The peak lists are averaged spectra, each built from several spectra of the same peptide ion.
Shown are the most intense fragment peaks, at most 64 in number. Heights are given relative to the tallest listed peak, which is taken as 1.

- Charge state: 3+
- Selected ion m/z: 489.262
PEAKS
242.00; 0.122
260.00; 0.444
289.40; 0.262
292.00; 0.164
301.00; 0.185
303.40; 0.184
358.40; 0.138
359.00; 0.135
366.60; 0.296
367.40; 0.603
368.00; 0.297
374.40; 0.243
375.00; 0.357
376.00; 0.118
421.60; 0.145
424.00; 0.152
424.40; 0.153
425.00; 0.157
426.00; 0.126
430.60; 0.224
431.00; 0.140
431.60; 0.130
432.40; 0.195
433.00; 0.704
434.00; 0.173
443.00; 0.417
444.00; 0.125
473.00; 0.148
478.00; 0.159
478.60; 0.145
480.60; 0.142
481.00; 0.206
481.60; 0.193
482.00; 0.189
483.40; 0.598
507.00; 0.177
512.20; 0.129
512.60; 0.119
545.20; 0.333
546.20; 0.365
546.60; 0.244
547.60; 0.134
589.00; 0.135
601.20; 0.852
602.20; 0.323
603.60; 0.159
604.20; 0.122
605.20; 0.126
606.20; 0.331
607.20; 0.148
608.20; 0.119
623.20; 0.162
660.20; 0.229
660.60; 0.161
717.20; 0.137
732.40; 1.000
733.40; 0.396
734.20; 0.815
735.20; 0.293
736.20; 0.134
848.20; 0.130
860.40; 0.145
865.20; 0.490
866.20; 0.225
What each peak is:
- 260.00: y2 +IK
- 375.00: y3 +D
- 601.20: y5 +LL
- 732.40: y6 +M
- 366.60: y6^2
- 860.40: y7 +K
- 430.60: y7^2
- 512.20: y8^2 +Y
- 443.00: b4
- 606.20: b5 +Y
- 734.20: b6 +K
- 367.40: b6^2
- 865.20: b7 +M
- 433.00: b7^2
- 546.20: b9^2 +LL
- 603.60: b10^2 +D
- 242.00: y2-18
- 425.00: b4-18
- 660.20: b11^2 or y11-18^2
- 483.40: precursor-18^3
- 376.00: y3+i
- 444.00: b4+i
- 602.20: y5+i
- 607.20: b5+i
- 733.40: y6+i
- 735.20: b6+i
- 866.20: b7+i
Best match: QGQEYKMLLDIK (prob. 0.99)
Mods: none | Chemical formula: C65H108N16O20S | Theoretical neutral mass: 1464.7647 Da | Stretches of unproven order: Q1-E4, I11-K12

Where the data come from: Sample: Danio rerio. Fragmentation was done with CID. MS2 resolution: low (0.5 m/z tolerance).